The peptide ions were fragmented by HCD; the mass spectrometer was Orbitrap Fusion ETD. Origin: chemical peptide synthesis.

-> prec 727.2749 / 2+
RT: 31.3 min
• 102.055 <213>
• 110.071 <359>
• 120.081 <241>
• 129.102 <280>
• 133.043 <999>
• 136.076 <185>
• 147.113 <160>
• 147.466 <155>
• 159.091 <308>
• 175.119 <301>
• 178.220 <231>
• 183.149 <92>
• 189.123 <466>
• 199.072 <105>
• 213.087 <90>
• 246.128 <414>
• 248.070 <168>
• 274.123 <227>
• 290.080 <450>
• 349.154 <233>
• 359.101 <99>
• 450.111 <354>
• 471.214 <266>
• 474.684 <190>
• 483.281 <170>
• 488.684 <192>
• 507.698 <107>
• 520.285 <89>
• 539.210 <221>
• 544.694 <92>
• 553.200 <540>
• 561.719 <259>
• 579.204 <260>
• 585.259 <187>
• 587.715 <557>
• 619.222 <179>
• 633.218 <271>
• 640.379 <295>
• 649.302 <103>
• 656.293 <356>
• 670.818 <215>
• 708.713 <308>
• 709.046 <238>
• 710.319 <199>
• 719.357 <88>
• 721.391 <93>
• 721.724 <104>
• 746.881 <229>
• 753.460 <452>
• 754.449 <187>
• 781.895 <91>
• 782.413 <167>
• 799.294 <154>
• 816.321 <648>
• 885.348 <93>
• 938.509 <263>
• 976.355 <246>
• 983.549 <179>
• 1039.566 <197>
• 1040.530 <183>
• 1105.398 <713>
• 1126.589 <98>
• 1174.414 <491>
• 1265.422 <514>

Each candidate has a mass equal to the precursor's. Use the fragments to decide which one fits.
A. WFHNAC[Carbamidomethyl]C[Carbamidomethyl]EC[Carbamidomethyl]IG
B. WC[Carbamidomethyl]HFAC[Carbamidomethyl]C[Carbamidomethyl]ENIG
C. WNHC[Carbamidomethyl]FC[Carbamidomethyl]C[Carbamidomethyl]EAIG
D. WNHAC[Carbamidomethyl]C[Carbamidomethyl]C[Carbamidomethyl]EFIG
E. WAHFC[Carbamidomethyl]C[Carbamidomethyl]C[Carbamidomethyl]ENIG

A (WFHNAC[Carbamidomethyl]C[Carbamidomethyl]EC[Carbamidomethyl]IG).

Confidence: very high, 99%
Peak labels: immonium E = 102.055 | immonium H = 110.071 | immonium F = 120.081 | immonium C(cam) = 133.043 | immonium W = 159.091 | y2 = 189.123 | y3 = 349.154 | C[Carbamidomethyl]C[Carbamidomethyl]E internal = 450.111 | b3 = 471.214 | b7^2 = 488.684 | b8-NH3^2 = 544.694 | b8^2 = 553.200 | b4 = 585.259 | b9^2 = 633.218 | b5 = 656.293 | b6-NH3 = 799.294 | b6 = 816.321 | b7 = 976.355 | b8 = 1105.398 | b9 = 1265.422